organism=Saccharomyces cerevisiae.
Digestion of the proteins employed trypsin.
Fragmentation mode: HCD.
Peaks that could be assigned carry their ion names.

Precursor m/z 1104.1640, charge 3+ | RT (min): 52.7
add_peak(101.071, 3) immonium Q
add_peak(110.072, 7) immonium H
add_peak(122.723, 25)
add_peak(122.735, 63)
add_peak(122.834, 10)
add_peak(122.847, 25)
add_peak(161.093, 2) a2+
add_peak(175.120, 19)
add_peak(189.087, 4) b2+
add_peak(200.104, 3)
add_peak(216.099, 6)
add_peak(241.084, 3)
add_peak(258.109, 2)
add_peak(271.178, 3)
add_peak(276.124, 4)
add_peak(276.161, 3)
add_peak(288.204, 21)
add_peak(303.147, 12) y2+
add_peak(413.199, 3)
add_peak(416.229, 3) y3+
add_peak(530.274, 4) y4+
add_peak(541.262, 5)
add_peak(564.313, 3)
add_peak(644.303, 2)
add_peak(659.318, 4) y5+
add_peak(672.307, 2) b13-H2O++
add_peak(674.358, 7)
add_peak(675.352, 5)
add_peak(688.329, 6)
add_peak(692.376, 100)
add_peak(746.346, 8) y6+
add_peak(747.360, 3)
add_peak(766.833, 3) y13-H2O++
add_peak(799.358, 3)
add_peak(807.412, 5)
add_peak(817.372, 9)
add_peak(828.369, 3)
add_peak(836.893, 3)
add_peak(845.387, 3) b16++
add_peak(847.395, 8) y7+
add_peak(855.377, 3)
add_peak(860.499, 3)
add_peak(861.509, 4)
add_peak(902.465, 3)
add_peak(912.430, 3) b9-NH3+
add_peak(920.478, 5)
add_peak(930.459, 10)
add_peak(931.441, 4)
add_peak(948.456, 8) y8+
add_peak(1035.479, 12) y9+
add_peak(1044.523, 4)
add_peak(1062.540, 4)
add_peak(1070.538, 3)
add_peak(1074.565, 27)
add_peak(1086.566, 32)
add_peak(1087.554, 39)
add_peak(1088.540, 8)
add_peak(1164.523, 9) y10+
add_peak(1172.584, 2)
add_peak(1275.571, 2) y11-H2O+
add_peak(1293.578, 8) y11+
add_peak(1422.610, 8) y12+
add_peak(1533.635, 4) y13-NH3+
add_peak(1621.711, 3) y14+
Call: TSNPAGSWKDDTTLNTAQEEESTTSENLHF
Match confidence: fairly high, 90%
Mods: none
Error: +4.7 ppm
Intensity explained: 20%
Bonds covered: 13 of 29
Species: Saccharomyces cerevisiae